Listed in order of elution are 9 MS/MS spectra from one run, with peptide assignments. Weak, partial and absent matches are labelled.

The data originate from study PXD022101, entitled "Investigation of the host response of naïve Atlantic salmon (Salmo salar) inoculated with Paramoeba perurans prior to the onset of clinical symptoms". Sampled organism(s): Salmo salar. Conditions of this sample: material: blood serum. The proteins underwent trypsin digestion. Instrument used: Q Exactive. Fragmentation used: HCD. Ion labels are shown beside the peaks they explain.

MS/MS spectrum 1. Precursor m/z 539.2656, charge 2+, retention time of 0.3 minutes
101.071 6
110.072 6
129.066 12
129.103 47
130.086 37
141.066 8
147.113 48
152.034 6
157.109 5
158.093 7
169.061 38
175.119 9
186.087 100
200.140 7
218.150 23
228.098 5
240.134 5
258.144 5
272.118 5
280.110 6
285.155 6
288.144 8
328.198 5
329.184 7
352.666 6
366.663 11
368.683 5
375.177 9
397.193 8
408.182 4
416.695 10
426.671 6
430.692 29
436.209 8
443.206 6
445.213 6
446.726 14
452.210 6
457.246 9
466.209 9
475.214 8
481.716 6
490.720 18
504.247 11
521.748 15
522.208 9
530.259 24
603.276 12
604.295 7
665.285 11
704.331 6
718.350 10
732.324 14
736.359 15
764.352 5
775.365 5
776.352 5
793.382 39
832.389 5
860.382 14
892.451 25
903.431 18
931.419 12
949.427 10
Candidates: unknown

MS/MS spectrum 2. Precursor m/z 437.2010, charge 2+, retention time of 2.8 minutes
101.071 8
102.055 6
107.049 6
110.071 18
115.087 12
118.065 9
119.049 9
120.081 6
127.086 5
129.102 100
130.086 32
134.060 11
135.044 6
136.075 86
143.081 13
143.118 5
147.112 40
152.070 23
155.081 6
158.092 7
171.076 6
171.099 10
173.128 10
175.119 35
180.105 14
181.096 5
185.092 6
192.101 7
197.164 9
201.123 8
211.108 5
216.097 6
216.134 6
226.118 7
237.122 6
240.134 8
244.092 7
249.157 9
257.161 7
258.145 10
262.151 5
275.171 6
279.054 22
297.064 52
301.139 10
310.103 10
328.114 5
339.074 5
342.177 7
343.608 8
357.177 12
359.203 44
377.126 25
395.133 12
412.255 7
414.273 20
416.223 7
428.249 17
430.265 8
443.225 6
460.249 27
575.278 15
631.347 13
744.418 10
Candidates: unidentified

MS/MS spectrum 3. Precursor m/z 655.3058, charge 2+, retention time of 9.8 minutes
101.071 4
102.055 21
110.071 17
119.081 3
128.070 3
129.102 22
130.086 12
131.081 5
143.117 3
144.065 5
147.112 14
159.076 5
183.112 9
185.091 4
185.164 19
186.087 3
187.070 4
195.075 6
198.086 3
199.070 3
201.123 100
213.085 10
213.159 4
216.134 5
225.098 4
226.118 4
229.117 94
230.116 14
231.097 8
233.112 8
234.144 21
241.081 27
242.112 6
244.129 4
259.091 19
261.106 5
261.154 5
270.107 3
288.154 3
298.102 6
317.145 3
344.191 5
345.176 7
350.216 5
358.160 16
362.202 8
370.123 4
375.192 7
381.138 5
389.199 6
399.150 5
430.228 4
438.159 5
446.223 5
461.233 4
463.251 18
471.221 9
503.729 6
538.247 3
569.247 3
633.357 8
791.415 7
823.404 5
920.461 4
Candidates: none found

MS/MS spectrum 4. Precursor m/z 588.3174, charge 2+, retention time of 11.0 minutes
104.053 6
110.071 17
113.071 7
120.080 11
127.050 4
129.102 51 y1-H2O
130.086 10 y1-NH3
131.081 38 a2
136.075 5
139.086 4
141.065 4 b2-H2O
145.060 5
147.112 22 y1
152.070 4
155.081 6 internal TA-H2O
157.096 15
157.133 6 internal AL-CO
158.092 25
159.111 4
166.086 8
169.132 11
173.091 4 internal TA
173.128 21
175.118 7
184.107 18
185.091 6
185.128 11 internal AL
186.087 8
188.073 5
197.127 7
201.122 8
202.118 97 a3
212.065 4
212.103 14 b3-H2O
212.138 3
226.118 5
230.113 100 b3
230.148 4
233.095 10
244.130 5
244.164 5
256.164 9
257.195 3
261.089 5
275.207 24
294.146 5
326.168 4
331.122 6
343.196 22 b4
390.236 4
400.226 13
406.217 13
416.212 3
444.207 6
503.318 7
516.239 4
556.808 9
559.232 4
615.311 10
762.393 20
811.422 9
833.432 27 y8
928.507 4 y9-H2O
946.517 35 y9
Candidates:
* TGALTASDNVVK (prob. 50%)

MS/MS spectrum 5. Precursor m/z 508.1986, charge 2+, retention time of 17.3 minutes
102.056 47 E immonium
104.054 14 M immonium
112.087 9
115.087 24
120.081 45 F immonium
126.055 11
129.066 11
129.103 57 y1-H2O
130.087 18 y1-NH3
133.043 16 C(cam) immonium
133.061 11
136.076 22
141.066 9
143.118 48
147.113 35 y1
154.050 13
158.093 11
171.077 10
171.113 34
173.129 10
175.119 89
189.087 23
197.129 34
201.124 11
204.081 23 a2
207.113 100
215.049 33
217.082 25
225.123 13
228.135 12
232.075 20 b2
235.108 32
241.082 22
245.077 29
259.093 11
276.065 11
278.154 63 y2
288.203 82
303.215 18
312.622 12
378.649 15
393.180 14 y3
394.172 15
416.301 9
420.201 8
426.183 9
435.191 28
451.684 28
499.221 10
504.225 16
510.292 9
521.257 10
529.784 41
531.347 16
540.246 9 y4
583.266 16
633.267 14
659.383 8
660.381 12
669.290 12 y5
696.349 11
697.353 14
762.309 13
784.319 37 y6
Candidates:
* AC(cam)DEFDMK (prob. 95%)
PTMs: carbamidomethylation on C2
Monoisotopic mass: 1014.3787 Da
Precursor mass error: +3.9 ppm
Intensity explained: 28%

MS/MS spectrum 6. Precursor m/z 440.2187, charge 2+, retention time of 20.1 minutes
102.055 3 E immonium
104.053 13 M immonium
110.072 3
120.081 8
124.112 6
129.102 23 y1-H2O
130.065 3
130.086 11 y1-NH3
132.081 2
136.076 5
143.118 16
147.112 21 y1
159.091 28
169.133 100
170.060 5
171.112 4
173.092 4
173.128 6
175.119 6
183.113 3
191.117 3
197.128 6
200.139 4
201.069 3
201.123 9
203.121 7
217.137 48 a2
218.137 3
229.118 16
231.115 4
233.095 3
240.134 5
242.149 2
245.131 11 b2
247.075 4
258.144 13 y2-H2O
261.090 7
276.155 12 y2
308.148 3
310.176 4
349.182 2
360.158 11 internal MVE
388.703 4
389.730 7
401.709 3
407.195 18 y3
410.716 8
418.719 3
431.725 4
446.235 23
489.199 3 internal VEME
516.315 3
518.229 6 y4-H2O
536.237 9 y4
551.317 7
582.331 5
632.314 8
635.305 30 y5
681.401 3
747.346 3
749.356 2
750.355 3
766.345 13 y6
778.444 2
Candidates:
* LMVEMEK (prob. 90%)
PTMs: none
Monoisotopic mass: 878.4242 Da
Precursor mass error: -1.5 ppm
Intensity explained: 40%

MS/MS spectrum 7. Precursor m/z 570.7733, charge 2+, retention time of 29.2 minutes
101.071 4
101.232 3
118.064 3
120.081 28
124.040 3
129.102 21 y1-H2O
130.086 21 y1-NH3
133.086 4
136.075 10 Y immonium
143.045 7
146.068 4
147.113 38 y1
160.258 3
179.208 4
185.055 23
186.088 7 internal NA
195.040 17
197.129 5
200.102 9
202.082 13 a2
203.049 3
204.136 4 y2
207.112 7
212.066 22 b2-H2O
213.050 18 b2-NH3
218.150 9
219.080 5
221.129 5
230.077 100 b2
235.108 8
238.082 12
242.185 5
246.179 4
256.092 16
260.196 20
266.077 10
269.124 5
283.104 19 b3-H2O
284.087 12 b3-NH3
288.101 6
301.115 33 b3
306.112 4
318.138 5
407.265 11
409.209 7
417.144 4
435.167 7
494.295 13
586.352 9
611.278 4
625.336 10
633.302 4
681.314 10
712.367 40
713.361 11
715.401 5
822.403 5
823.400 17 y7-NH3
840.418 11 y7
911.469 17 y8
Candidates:
* DNALVM(ox)YNGK (prob. 30%)

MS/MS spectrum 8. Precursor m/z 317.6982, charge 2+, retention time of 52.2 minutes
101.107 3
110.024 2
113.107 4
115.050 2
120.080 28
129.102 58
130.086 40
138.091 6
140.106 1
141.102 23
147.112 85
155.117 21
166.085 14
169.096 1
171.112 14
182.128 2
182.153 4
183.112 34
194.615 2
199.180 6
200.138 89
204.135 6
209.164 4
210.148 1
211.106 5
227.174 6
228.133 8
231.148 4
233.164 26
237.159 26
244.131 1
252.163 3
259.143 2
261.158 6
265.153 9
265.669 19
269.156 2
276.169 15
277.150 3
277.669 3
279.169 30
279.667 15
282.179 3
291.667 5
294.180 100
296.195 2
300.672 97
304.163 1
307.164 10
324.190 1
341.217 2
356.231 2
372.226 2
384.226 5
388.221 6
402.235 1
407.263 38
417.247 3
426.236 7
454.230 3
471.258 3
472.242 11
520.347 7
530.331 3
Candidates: not identified

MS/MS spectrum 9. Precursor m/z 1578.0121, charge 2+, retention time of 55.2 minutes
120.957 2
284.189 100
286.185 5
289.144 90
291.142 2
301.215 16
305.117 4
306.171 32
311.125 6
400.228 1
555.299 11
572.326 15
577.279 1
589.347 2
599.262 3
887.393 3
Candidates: unassigned